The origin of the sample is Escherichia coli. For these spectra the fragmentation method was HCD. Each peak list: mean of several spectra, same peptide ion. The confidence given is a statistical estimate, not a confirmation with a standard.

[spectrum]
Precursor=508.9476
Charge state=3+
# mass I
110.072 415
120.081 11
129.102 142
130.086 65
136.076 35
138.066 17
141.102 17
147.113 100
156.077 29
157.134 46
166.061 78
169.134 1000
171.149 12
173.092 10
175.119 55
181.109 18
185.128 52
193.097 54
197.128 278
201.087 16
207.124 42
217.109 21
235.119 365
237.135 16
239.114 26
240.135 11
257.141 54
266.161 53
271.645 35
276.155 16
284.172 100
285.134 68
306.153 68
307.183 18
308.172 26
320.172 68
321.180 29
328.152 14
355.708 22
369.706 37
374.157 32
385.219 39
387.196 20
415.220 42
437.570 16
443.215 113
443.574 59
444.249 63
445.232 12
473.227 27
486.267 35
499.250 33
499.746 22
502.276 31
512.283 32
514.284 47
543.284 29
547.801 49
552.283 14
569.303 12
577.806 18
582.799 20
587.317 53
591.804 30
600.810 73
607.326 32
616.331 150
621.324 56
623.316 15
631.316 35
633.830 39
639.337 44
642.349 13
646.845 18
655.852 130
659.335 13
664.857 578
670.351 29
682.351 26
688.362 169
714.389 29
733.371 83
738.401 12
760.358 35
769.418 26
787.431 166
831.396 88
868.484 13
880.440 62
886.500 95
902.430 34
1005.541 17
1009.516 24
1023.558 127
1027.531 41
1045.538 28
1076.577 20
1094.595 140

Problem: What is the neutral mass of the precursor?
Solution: 1523.821 Da, where the mass equals 3 times (m/z − 1.00728).

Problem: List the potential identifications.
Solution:
* PVPHAHVVTTTTHK (0.99)

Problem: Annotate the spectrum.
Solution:
110.07 → immonium H
129.10 → y1-18
130.09 → y1-17
147.11 → y1
169.13 → a2
197.13 → b2
207.12 → int. PH-28
235.12 → int. PH
237.14 → int. HV
239.11 → int. TH
266.16 → y2-18
284.17 → y2
306.15 → int. PHA
308.17 → int. AHV
320.17 → b6^2
369.71 → b7^2
385.22 → y3
443.22 → int. PHAH
443.57 → y12^3
445.23 → int. HAHV
486.27 → y4
502.28 → b5
512.28 → y9^2
547.80 → y10^2
569.30 → y5-18
587.32 → y5
607.33 → y11-18^2
616.33 → y11^2
639.34 → b6
655.85 → y12-18^2
664.86 → y12^2
670.35 → y6-18
688.36 → y6
714.39 → y13^2
738.40 → b7
769.42 → y7-18
787.43 → y7
868.48 → y8-18
886.50 → y8
1005.54 → y9-18
1023.56 → y9
1076.58 → y10-18
1094.60 → y10